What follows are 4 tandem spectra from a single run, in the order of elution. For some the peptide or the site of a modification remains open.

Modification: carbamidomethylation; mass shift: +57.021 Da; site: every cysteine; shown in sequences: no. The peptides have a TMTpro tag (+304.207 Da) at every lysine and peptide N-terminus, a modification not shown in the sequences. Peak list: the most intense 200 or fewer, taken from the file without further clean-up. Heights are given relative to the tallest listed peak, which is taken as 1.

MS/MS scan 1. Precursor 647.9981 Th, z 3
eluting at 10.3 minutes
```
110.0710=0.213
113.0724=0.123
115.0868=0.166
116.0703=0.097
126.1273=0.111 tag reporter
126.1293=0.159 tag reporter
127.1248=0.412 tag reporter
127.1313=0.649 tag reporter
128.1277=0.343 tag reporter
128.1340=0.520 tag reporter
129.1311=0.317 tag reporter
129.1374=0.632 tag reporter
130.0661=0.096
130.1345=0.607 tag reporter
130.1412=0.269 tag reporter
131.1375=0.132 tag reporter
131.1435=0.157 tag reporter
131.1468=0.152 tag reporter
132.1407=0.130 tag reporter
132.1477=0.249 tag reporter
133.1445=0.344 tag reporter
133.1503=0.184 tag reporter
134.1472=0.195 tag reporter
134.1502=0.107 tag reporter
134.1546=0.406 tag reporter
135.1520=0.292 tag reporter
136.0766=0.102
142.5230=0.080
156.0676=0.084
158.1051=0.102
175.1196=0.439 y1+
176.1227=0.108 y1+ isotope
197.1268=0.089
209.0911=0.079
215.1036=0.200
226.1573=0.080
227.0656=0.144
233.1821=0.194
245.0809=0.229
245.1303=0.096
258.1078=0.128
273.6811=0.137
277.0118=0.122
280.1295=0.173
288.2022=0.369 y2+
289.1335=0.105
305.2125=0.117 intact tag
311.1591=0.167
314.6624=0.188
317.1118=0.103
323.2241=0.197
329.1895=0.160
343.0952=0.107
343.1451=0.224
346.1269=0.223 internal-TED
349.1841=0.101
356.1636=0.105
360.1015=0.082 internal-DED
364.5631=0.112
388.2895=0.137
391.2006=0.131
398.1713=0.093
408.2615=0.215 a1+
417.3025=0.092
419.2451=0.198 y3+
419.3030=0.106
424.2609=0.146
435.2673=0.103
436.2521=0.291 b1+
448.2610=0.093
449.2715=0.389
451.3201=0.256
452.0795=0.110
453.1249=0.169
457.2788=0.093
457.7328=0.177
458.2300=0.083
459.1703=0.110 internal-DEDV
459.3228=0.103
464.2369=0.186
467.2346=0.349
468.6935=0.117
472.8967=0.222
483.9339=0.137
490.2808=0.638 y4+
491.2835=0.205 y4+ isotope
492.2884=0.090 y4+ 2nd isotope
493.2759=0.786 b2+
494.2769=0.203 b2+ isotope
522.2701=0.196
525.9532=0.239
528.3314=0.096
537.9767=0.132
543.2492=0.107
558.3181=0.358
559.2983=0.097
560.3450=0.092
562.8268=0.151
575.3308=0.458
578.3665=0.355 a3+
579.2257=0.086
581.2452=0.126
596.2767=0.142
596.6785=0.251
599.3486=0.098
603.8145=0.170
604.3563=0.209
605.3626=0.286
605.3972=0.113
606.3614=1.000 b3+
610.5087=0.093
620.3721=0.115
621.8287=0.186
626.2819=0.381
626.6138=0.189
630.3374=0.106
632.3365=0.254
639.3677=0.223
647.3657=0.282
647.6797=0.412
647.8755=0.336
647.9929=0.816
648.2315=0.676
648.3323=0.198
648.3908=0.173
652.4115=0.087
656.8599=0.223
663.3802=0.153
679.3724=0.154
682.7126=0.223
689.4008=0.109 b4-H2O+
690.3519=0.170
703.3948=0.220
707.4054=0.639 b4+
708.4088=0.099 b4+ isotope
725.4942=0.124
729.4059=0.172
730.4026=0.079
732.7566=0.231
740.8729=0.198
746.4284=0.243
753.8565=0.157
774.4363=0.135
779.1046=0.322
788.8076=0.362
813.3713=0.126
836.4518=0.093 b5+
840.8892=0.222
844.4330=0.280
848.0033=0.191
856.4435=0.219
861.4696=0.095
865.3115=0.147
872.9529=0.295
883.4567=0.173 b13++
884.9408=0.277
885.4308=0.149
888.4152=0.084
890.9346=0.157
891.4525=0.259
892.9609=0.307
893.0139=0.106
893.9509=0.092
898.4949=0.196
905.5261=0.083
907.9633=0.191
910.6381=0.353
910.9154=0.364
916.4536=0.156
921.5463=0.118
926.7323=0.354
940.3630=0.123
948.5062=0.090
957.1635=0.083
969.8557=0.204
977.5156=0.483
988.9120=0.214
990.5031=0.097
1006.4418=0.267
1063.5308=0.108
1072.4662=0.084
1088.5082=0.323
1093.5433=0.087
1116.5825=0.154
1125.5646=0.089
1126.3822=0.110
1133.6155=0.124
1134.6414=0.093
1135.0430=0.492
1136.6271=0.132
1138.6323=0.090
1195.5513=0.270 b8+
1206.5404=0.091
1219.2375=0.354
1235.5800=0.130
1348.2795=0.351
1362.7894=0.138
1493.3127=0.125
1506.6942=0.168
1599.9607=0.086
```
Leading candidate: MGLTEDEDVRAMLR picked at isotope +2
Certainty: 90%
Other candidates: none in contention

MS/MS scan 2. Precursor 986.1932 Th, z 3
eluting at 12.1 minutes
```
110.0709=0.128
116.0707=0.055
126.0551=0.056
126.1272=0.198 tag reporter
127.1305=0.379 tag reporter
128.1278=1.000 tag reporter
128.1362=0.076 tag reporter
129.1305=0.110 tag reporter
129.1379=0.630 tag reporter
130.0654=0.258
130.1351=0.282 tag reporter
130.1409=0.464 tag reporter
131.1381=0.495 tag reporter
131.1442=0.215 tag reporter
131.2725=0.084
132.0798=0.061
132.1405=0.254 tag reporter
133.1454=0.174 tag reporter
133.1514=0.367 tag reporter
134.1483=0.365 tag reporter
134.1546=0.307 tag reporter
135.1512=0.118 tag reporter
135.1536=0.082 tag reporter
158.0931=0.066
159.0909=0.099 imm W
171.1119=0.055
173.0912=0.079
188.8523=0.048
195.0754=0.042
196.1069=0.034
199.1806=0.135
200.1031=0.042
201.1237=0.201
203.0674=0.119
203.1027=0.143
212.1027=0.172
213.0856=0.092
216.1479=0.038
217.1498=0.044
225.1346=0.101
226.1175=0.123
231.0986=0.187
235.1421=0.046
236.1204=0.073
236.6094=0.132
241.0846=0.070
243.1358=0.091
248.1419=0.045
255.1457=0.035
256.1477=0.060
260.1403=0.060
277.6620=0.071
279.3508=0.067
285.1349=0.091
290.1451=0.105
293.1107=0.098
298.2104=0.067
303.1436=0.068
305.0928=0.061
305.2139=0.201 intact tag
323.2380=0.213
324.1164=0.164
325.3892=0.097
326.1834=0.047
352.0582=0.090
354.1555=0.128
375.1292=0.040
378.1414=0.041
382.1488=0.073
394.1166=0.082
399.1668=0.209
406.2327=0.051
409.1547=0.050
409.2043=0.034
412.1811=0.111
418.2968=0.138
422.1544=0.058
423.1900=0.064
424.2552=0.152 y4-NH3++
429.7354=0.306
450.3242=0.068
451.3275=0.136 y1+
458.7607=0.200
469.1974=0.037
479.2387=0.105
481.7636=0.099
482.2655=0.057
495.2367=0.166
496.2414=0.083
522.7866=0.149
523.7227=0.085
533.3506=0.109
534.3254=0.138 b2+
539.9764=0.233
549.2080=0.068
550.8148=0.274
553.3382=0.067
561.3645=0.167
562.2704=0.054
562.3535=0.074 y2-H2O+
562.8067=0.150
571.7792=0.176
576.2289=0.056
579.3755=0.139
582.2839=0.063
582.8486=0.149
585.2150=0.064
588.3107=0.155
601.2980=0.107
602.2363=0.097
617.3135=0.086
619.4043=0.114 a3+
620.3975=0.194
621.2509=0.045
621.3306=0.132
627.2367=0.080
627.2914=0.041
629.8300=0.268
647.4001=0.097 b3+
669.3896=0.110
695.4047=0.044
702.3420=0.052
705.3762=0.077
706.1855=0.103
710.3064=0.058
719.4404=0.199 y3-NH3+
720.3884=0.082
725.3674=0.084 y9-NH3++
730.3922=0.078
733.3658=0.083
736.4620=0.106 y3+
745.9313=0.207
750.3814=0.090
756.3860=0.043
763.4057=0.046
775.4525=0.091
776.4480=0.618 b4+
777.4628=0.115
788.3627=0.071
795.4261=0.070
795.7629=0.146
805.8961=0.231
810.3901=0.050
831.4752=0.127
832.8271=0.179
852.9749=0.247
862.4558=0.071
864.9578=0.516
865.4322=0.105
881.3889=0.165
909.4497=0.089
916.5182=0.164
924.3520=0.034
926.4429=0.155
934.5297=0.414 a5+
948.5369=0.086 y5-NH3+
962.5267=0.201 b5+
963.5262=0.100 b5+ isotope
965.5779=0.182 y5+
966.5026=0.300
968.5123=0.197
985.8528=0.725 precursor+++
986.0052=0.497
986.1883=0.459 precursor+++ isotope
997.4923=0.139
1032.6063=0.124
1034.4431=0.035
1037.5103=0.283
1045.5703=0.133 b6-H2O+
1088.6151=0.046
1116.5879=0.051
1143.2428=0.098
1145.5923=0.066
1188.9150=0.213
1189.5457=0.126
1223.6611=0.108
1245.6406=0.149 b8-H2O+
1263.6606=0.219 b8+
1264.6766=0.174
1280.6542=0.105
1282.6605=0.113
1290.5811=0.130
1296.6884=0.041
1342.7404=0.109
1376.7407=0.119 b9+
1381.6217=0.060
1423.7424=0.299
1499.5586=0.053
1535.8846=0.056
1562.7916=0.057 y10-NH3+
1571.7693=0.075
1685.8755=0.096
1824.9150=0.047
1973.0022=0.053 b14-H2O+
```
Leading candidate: TQLEWTEAILEDEQTQRQ(+0.98)K picked at isotope +1
Certainty: 35%
Other candidates: TQLEWTEAILEDEQTQ(+0.98)RQK picked at isotope +1 (20%); another sequence or form (45%)

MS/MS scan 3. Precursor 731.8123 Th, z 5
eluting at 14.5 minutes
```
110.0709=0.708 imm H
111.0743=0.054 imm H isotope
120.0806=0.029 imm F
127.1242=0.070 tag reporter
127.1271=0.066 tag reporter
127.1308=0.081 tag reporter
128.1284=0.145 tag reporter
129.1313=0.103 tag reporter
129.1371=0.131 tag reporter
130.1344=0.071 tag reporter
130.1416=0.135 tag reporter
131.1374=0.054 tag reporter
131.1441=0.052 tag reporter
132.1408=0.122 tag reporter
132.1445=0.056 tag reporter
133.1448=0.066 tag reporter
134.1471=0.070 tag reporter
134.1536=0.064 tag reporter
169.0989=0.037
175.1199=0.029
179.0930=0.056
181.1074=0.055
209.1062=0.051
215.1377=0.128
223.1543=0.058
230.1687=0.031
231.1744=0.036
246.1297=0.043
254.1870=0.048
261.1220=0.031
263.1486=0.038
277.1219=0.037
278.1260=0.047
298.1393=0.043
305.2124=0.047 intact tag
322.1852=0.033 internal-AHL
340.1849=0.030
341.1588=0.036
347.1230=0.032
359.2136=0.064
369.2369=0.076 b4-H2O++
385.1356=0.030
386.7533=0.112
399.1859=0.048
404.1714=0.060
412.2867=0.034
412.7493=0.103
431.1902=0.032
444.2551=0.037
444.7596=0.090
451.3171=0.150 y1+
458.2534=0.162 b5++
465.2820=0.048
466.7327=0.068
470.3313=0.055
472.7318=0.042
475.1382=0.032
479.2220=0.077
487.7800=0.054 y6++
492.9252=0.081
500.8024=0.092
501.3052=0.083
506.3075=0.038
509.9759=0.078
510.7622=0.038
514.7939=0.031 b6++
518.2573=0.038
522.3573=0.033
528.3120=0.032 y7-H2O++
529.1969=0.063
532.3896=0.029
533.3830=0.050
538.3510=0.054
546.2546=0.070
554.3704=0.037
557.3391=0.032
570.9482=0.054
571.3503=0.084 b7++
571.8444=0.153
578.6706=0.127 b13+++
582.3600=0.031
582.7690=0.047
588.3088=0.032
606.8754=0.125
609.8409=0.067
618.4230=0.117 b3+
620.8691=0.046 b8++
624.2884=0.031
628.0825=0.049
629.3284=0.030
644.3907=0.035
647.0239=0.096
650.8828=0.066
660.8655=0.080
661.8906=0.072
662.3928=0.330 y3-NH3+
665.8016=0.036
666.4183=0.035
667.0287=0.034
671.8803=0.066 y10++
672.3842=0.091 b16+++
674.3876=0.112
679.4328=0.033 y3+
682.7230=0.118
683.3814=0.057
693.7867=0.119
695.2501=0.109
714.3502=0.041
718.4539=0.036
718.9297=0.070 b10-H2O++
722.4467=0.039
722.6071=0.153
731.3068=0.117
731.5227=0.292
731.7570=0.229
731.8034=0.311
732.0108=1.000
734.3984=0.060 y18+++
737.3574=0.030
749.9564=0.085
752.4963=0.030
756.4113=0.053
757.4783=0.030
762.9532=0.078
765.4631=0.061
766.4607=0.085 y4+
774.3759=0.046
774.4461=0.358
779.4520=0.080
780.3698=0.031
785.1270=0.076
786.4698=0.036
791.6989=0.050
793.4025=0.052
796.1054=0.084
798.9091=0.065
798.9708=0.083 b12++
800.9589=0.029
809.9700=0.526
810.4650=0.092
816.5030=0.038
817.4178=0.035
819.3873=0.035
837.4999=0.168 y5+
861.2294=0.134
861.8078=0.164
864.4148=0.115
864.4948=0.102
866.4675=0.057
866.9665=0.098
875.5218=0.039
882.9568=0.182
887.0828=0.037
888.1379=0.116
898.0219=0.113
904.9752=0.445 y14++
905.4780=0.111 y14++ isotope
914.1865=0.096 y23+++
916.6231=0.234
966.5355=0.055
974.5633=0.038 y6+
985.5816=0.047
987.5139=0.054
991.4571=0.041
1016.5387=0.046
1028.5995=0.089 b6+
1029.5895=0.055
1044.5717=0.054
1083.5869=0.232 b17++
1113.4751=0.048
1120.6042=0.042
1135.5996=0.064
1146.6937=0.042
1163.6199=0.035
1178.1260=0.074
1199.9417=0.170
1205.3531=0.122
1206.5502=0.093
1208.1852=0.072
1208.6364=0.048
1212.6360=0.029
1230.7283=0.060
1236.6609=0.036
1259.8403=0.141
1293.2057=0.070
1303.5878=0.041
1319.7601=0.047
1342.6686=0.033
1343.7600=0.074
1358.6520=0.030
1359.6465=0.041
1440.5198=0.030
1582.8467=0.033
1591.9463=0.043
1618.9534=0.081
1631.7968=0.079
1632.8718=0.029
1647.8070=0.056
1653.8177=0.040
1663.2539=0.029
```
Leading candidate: LLSHCLLVTLAAHLPAEFTPAVHASLDK plus a sodium ion in place of a proton (+21.982 Da), site not determined
Certainty: 90%
Other candidates: none in contention

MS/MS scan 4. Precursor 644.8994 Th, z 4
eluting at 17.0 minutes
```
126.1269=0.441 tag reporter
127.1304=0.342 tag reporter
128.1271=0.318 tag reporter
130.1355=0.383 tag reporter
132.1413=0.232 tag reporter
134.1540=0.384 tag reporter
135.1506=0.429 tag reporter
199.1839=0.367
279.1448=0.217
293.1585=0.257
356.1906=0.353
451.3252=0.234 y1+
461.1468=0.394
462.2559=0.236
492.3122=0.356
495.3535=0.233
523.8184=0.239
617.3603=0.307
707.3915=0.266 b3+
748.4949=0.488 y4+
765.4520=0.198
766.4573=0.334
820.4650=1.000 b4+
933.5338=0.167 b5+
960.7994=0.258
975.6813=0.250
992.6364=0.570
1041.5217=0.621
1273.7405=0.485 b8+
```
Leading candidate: ELCLLLLNQSLLLPSLK picked at isotope +1
Certainty: 85%
Other candidates: another sequence or form (15%)

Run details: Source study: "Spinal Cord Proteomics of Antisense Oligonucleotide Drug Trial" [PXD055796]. The sample was sourced from Homo sapiens. Digestion protease: trypsin. Run on Orbitrap Astral, fragmented with HCD.